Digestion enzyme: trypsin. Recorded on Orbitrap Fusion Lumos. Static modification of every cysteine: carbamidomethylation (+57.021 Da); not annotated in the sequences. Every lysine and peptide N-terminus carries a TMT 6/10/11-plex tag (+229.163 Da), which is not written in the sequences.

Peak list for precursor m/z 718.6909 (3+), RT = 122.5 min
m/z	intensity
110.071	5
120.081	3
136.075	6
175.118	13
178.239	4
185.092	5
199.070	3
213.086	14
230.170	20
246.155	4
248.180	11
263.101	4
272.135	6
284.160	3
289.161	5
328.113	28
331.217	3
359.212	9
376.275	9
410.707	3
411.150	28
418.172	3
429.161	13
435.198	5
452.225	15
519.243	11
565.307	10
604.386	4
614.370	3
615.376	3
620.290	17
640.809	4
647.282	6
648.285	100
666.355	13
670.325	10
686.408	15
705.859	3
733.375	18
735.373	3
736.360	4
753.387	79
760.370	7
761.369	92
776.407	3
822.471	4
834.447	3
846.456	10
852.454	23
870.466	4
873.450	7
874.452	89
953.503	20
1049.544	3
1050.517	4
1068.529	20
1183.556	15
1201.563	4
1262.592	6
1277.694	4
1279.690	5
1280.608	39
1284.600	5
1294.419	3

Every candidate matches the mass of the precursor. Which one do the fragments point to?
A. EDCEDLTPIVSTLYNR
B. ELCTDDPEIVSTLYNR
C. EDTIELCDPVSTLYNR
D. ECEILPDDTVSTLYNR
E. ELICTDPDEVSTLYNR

(D)

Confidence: 0.99
Marked peaks:
ion	m/z
b3	648.29
b4	761.37
b5	874.45
y6	753.39
y11	1280.61
internal PDD	328.11
y7	852.45
y9	1068.53
intact tag	230.17
y8	953.50
a4	733.38
a3	620.29
y3	452.23
y10	1183.56
internal PD	213.09
internal PDDT	429.16
y1	175.12
y5	666.36
b2	519.24
y4	565.31
a5	846.46
b1	359.21
y2-NH3	272.14
y11-H2O	1262.59
immonium Y	136.08
y3-NH3	435.20
b9-H2O	1284.60
internal PD-CO	185.09
y2	289.16
b8	1201.56
y6-NH3	736.36
y9-H2O	1050.52
y11++	640.81
y6-H2O	735.37
a1	331.22
y7-H2O	834.45